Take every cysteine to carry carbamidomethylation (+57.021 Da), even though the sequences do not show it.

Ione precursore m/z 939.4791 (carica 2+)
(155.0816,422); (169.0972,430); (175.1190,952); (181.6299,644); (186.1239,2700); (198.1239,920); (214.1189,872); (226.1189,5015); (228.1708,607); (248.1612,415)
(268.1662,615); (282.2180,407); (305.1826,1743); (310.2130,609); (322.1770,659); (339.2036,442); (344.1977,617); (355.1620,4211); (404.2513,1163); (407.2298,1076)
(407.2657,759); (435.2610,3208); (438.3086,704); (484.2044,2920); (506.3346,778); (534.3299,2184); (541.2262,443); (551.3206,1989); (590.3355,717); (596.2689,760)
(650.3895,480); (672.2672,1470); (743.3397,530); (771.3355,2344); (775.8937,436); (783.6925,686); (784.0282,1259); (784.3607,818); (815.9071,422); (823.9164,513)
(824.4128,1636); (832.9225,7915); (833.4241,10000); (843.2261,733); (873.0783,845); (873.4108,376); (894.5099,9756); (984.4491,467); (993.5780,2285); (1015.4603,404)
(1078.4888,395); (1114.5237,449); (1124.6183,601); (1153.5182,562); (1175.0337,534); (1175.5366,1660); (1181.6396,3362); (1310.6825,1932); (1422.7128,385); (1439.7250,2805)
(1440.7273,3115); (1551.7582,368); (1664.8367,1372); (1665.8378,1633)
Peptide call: NVPQEEGMVPFVFVGTK, almost certain
Chemical formula: C86H132N20O25S
Error: +2.3 ppm
Cleavages seen: 12 of 16
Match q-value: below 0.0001
Organism: Cricetulus griseus
Residues the ladder does not order: N1-V2, P3-Q4, P10-F11, T16-K17
Peak assignments:
- a(2), 186.12
- internal-PQ-28, 198.12
- b(2), 214.12
- internal-PQ, 226.12
- y(2), 248.16
- y(3), 305.18
- internal-VPF, 344.20
- internal-PQE, 355.16
- y(4), 404.25
- internal-PQEE, 484.20
- internal-PQEEG, 541.23
- y(5), 551.32
- internal-PFVFV, 590.34
- y(6), 650.39
- internal-PQEEGM, 672.27
- y(15)-18(2+), 823.92
- y(15)-17(2+), 824.41
- y(15)(2+), 832.92
- y(15)(2+) M+1, 833.42
- y(8), 894.51
- b(9), 984.45
- y(9), 993.58
- y(10), 1124.62
- y(11), 1181.64
- y(12), 1310.68
- y(13), 1439.73
- y(13) M+1, 1440.73
- y(15), 1664.84
- y(15) M+1, 1665.84

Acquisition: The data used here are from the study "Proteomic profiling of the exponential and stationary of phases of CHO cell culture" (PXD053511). Sample species: Cricetulus griseus. The sample: strain: CHO-K1GS (non-antibody producing); material: cell pellet; medium: CD FortiCHO with 4 mM L-glutamine; treatment: cycloheximide before harvest; dose: 100 µg/ml for 5 min; time: 96 h (exponential phase). Digested with trypsin. Peptides were fragmented with HCD and the spectra were recorded on Orbitrap Eclipse.